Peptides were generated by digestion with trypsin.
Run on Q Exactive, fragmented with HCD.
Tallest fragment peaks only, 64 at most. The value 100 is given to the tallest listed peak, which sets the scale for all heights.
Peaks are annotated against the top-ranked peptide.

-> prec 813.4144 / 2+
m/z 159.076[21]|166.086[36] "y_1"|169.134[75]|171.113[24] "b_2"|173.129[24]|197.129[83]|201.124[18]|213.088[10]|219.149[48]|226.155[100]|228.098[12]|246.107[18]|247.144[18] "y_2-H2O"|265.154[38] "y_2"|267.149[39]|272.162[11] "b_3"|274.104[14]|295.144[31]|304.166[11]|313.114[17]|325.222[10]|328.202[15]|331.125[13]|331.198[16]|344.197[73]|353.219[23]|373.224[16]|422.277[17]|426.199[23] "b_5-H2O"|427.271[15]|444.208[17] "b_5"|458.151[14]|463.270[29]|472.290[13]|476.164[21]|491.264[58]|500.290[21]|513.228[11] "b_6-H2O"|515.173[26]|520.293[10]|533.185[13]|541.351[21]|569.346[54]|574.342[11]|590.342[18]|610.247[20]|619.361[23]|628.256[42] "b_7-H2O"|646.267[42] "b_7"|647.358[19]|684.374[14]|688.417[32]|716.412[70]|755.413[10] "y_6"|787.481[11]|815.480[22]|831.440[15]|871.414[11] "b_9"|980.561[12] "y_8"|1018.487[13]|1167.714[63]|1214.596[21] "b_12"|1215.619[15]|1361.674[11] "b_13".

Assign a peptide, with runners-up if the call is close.
LGTGDSDPKPVFFVF
Est. probability: 99%